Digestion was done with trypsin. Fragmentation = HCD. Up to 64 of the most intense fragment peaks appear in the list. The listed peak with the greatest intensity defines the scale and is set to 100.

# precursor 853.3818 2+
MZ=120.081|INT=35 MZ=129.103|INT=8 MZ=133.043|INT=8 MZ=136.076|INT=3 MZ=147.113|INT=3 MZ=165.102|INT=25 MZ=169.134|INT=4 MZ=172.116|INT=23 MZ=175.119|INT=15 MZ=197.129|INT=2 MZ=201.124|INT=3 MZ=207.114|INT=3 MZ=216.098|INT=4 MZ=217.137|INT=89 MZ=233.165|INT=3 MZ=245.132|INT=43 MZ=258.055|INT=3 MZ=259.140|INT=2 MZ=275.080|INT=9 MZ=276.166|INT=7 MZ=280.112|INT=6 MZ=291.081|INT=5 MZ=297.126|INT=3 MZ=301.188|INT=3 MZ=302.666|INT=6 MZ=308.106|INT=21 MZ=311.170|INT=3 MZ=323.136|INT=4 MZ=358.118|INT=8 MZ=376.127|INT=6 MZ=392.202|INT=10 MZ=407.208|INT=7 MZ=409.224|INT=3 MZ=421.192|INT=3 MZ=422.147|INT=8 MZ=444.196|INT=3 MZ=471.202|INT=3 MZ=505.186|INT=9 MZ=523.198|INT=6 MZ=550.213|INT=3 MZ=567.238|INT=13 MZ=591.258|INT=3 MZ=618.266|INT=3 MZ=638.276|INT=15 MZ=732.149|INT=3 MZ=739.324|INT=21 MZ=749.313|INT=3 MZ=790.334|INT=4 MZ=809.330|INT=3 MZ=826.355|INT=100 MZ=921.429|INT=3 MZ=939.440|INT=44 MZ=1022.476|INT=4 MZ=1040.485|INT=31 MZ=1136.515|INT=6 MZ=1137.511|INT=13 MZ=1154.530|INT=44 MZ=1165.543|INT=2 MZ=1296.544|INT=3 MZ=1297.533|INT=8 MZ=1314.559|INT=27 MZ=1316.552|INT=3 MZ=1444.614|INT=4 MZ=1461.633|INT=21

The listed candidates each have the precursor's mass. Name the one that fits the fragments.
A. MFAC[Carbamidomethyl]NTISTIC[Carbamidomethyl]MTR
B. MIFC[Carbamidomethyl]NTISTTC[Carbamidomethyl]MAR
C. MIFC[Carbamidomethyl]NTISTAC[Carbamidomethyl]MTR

MIFC[Carbamidomethyl]NTISTAC[Carbamidomethyl]MTR, choice C. Looking at matched b and y ions, we get 4 for A, 11 for B and 14 for C.

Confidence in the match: confident
Identified fragments: 826.355 = y7, 217.137 = a2, 939.440 = y8, 1154.530 = y10, 245.132 = b2, 120.081 = F immonium, 1040.485 = y9, 1314.559 = y11, 308.106 = internal FC[Carbamidomethyl], 739.324 = y6, 1461.633 = y12, 175.119 = y1, 638.276 = y5, 1137.511 = y10-NH3, 567.238 = y4, 392.202 = b3, 275.080 = internal C[Carbamidomethyl]N, 133.043 = C(cam) immonium, 358.118 = internal C[Carbamidomethyl]NT-H2O, 1297.533 = y11-NH3, 422.147 = internal FC[Carbamidomethyl]N, 276.166 = y2, 407.208 = y3, 376.127 = internal C[Carbamidomethyl]NT, 523.198 = internal FC[Carbamidomethyl]NT, 1136.515 = y10-H2O, 280.112 = internal FC[Carbamidomethyl]-CO, 1444.614 = y12-NH3, 216.098 = internal NT, 1022.476 = y9-H2O, 550.213 = y4-NH3, 809.330 = y7-NH3, 1296.544 = y11-H2O, 921.429 = y8-H2O, 201.124 = internal IS, 421.192 = internal IFC[Carbamidomethyl], 749.313 = b6-H2O, 259.140 = y2-NH3